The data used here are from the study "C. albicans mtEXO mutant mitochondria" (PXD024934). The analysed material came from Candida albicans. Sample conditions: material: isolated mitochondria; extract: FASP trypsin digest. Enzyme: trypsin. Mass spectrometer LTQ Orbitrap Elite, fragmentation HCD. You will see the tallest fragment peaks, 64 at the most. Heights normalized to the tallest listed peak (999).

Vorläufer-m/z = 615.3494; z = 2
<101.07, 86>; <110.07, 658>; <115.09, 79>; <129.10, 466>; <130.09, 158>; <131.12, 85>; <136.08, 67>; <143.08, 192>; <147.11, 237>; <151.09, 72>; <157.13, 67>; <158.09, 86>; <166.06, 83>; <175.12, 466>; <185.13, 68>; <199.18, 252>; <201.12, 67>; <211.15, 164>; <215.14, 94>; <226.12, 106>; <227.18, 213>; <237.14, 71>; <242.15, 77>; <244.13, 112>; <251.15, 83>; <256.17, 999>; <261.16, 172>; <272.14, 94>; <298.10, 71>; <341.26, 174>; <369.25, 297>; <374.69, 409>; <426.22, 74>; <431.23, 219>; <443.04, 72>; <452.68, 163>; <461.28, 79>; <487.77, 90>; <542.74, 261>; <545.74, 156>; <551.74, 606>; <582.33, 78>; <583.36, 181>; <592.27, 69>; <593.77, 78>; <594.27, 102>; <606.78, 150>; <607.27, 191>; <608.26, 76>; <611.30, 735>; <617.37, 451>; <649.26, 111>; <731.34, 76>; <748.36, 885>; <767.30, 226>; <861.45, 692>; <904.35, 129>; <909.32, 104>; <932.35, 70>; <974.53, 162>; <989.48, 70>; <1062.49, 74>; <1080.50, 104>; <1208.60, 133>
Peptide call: AALILHGQGGHR
Conf.: 99%
Lower-ranked matches: nothing close
PTMs: none | Formula: C53H88N20O14 | Calculated mass: 1228.6789 Da | Matched intensity: 54% | Species: Candida albicans | Observed mass: 1228.684 Da
Peak annotations: 101.07 [immonium Q]; 110.07 [immonium H]; 115.09 [a(2)]; 143.08 [b(2)]; 157.13 [internal AL-CO]; 158.09 [y(1)-NH3]; 175.12 [y(1)]; 185.13 [internal AL]; 199.18 [internal LI-CO]; 227.18 [internal LI]; 251.15 [internal LH]; 256.17 [b(3)]; 341.26 [a(4)]; 369.25 [b(4)]; 374.69 [y(7)²⁺]; 426.22 [y(4)]; 431.23 [y(8)²⁺]; 487.77 [y(9)²⁺]; 611.30 [y(6)]; 731.34 [y(7)-NH3]; 748.36 [y(7)]; 861.45 [y(8)]; 974.53 [y(9)]